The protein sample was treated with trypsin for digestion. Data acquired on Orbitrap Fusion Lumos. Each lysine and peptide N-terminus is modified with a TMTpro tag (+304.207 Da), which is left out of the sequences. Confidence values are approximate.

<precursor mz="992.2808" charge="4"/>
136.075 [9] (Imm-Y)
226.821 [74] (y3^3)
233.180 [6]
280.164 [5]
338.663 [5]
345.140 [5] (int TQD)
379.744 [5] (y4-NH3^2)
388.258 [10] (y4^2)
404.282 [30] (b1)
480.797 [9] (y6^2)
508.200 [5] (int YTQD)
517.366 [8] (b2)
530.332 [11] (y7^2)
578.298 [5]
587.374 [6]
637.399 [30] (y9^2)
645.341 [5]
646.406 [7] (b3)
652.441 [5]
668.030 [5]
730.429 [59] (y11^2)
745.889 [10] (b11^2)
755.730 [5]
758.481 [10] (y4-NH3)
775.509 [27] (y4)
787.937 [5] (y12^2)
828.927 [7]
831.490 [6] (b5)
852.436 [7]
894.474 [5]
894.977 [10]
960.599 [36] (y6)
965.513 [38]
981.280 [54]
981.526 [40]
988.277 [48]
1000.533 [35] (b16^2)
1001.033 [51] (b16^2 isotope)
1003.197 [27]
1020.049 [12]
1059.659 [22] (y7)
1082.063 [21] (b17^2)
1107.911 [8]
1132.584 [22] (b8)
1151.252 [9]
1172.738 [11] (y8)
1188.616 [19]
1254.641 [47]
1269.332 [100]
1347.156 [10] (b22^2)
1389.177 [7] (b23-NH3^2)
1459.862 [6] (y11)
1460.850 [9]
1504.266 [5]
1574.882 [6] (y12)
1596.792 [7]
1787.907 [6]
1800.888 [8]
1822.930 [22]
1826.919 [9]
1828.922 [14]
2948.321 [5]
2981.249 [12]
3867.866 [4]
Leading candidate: VLENAEGDRTTPS[Formyl]IIAYTQDGETLVGQPAKR
Probability: 0.50
Competing matches: something unlisted [0.50]
Neutral mass: 3965.094 Da